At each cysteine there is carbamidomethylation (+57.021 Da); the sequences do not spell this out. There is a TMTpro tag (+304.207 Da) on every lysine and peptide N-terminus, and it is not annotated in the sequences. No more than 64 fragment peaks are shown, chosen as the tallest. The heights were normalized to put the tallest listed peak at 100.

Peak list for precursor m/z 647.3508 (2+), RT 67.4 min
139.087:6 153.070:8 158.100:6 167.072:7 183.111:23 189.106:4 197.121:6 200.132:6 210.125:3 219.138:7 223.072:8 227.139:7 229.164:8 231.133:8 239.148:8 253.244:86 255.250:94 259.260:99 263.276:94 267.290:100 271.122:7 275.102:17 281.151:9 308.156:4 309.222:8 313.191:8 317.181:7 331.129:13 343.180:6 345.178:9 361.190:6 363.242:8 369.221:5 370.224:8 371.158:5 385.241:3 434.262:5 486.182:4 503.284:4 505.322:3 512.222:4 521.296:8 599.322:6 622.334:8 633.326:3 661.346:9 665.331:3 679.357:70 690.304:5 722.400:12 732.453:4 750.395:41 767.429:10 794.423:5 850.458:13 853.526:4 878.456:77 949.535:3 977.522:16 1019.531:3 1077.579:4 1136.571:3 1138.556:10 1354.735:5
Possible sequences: {"ESTGAQVQVA": 0.99}
Calculated mass: 1292.6897 Da
Precursor error: -2.0 ppm
Intensity explained: 26%
Measured neutral mass: 1292.687 Da
Cleavage: one end was not made by the enzyme
Order not fixed by the main ion series: Q8-A10
Peak identities:
ion	m/z
b6	878.456
b4	679.357
b5	750.395
b7	977.522
a6	850.458
a5	722.400
b4-H2O	661.346
b3	622.334
b2	521.296
y3	317.181
b1	434.262
b2-H2O	503.284

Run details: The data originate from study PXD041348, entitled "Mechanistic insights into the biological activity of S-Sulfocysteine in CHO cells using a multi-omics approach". The sample under study is from Cricetulus griseus. Conditions of this sample: run type: fraction series; strain: CHO-K1 GS; material: cells; extract: tryptic peptides, high pH reversed-phase fraction; fraction: fraction 1. Protease used: trypsin. MS/MS acquired on timsTOF Pro.